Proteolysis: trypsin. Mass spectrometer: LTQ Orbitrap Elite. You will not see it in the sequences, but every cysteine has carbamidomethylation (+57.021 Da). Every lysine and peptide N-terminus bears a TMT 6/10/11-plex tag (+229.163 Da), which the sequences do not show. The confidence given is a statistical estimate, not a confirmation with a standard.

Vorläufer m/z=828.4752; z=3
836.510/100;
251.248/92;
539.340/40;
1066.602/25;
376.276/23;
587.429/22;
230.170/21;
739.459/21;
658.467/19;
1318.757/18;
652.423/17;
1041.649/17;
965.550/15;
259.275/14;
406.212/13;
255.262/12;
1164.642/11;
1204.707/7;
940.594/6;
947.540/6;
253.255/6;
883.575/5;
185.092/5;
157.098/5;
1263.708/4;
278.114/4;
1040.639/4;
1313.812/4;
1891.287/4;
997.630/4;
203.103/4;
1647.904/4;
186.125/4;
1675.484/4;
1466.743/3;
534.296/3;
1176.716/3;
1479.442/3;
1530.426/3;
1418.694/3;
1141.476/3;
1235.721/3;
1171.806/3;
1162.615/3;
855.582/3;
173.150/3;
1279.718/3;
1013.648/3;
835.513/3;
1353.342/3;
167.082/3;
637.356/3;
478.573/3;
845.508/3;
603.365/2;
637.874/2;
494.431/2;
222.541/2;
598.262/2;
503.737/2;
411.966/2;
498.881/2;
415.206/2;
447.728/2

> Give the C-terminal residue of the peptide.
Lysine (K).

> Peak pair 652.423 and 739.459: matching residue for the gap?
Subtraction gives 87.036, which matches the residue mass of serine (S) (87.032).

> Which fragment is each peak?
ion	m/z
internal PS-CO	157.098
internal PS-H2O	167.082
internal PS	185.092
cleaved tag	230.170
internal YN	278.114
y1	376.276
y2	539.340
b1	587.429
y3	652.423
b2	658.467
y4	739.459
y5	836.510
a5	855.582
b5	883.575
b6	940.594
y6-H2O	947.540
y6	965.550
a7	1013.648
b7	1041.649
y7	1066.602
a8	1176.716
b8	1204.707
y9	1279.718
b9	1318.757
b12	1647.904

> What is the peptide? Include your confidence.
{"KAPGAGTYNVTEPSIYK": "99%"}

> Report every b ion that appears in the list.
b1, b2, b5, b6, b7, b8, b9 and b12.

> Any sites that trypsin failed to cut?
1: after K1.

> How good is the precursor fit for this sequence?
The expected m/z is 828.4753, making the error -0.1 ppm.

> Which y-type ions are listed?
y1, y2, y3, y4, y5, y6, y7 and y9.